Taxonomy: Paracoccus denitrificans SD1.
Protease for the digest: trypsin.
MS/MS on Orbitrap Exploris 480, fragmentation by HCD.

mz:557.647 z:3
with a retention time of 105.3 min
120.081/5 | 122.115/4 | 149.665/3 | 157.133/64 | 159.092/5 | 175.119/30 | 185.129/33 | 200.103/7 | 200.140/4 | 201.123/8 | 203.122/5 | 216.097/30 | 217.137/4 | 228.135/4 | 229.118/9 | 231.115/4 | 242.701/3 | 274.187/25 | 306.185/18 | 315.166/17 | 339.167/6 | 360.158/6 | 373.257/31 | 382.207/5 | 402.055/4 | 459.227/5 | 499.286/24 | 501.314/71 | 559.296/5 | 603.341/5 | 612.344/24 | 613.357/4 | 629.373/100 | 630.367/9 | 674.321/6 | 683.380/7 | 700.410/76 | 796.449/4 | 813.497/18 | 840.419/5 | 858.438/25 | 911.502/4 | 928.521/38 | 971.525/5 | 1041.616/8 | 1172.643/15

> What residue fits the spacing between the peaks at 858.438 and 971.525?
The difference is 113.087, which corresponds to leucine or isoleucine (L/I), residue mass 113.084.

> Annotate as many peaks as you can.
175.12: y(1) +R
274.19: y(2) +V
373.26: y(3) +V
501.31: y(4) +Q
629.37: y(5) +Q
700.41: y(6) +A
813.50: y(7) +L
928.52: y(8) +D
1172.64: y(10) +ML
185.13: b(2) +AL
499.29: b(5) +SQV
858.44: b(8) +MLD
971.53: b(9) +L
612.34: y(5)-NH3
683.38: y(6)-NH3
911.50: y(8)-NH3
382.21: b(4)-H2O
157.13: a(2)
200.10: int. AQ
200.14: int. QV-CO
201.12: int. LS
203.12: int. VM-CO
216.10: int. SQ
228.14: int. QV
229.12: int. LD
231.12: int. VM
315.17: int. SQV
360.16: int. MLD
459.23: int. VMLD

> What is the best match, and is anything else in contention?
ALSQVMLDLAQQVVR - confident

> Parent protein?
Arginine biosynthesis bifunctional protein ArgJ (argJ, A1B590), residues 320 to 334.

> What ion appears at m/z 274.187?
What appears at m/z 274.187 is y(2), namely the last 2 residues (VR), charge 1+.

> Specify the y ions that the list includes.
y1, y2, y3, y4, y5, y6, y7, y8 and y10.

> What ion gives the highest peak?
Ion: y(5). m/z: 629.373. Corresponds to the last 5 residues (QQVVR), charge 1+.